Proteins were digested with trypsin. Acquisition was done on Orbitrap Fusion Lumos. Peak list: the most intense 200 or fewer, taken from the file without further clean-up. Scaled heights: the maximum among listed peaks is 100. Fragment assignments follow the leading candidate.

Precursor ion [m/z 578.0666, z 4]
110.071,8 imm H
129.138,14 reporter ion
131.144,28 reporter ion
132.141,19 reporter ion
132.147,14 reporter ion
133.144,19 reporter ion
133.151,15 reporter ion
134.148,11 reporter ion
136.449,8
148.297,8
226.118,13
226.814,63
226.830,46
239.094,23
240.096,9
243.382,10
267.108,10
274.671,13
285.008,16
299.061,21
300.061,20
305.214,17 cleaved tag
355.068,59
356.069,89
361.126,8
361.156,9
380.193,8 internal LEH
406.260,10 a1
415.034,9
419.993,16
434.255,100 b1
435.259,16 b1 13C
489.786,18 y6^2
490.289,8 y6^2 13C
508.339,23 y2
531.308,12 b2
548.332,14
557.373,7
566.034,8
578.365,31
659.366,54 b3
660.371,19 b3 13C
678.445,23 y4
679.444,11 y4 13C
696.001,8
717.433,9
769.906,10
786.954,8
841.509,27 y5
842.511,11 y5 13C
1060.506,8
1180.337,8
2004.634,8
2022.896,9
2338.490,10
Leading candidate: [+304.2071]-EPQLDAMLEHYGIK[+304.2071]G (high, 99%)
Modified residues: a TMTpro tag on the N-terminus and a TMTpro tag on K14
Order not fixed by the main ion series: L4-E9, G12-I13, K14-G15